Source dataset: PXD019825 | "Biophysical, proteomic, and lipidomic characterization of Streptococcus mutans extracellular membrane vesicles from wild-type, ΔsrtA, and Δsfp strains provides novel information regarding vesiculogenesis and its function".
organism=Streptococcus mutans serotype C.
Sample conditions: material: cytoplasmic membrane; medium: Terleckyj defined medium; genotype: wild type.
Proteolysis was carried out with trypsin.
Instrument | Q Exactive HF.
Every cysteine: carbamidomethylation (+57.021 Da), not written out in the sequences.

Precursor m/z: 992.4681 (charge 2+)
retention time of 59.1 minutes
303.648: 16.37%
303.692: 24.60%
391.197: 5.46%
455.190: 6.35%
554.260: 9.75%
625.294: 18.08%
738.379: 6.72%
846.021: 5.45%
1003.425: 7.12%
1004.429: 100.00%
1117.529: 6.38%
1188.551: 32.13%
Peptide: ENKQNNFEDETFLDIK
Confidence: 60%
Runners-up: n/a
Observed mass: 1982.922 Da
Annotation: 1004.429 is b8+